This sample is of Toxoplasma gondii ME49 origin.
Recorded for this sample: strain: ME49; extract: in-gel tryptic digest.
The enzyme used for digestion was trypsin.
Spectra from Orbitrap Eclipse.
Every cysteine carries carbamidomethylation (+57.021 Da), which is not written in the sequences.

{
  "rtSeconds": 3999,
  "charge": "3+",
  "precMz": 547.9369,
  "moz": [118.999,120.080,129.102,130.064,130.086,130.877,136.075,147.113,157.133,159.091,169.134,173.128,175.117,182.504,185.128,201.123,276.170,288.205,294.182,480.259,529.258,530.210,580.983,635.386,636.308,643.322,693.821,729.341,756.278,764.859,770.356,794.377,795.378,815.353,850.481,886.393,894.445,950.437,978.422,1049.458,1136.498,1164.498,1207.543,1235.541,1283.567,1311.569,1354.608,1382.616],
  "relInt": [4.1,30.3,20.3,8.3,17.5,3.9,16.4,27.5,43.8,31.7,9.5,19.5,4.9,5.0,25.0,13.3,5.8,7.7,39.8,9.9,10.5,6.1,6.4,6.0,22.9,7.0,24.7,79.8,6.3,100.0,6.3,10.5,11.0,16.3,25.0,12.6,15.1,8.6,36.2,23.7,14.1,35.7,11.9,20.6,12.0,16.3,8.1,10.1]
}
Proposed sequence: LAADVDREEYWFK (99%)
Mods: none; Molecular formula: C76H108N18O23; Cleavages seen: 9 of 12; Neutral mass: 1640.789 Da; Order taken from the database: V5-D6, R7-E9
Fragment matches: 764.859: y12++, 729.341: y11++, 157.133: a2, 294.182: y2, 159.091: Imm-W, 120.080: Imm-F, 147.113: y1, 185.128: b2, 693.821: y10++, 636.308: y9++, 129.102: y1-H2O, 130.086: y1-NH3, 136.075: Imm-Y, 529.258: y7++, 480.259: y3, 643.322: y4, 276.170: y2-H2O